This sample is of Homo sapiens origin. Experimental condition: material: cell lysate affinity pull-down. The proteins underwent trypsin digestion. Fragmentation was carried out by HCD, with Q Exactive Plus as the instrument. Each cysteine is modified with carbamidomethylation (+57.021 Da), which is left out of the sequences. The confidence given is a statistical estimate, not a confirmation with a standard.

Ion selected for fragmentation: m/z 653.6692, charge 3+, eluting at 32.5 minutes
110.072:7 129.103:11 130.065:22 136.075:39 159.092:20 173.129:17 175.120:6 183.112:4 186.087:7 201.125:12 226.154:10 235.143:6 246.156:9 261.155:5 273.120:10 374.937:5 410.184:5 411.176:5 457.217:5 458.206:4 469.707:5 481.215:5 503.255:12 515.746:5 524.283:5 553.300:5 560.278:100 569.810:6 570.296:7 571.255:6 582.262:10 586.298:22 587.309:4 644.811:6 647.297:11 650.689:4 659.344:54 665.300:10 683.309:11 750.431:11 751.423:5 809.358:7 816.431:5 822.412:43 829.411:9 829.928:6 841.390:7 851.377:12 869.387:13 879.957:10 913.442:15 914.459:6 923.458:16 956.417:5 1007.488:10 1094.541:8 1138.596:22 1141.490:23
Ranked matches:
1) LSTSTMSLPKPTEPPMNK: 0.90
Modifications: none; Precursor mass error: +0.2 ppm; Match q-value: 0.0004; Source protein: MAP7 domain-containing protein 2 (MAP7D2, Q96T17); Protein's organism: Homo sapiens; Measured neutral mass: 1957.986 Da; Order not shown by the fragments: S4-L8, P9-K10, P11-E13, P14-M16, N17-K18
Peak assignments:
y_1-H2O	129.103
a_2	173.129
b_2-H2O	183.112
b_2	201.125
y_2	261.155
y_8²⁺	457.217
internal PKPTE	553.300
y_10²⁺	569.810
y_5	586.298
y_15²⁺	829.411
y_16²⁺	879.957
y_8	913.442
y_17-H2O²⁺	914.459
y_17²⁺	923.458
y_10	1138.596